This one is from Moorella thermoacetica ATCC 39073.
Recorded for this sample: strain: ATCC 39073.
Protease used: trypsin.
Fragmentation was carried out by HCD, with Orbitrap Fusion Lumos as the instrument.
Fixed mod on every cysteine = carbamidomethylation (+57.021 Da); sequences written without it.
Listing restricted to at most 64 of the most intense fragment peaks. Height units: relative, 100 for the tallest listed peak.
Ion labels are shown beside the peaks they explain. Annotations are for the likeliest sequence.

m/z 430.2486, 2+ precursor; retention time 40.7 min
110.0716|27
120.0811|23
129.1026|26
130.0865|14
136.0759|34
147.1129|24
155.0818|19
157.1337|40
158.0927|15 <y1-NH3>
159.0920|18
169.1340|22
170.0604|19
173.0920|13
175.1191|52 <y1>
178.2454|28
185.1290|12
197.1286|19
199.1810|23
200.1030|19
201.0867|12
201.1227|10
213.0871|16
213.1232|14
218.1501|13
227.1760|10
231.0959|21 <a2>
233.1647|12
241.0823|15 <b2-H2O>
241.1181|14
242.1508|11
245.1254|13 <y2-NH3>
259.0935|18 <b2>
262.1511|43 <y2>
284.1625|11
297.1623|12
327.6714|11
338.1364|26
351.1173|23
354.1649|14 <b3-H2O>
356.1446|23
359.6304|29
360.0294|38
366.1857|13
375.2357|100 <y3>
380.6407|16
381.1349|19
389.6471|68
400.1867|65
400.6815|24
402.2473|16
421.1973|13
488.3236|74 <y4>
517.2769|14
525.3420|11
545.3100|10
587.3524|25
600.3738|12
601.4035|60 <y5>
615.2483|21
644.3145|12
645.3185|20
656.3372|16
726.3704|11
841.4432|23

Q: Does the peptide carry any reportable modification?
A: No, none to report.

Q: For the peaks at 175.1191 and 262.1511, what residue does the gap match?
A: Gap: 87.0320 | Match: serine (S) | Residue mass: 87.0320

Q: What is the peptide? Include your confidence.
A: EELLLSR - 95%

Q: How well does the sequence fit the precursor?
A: theoretical_mz=430.2478; error=+1.8 ppm.

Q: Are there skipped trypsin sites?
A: Zero.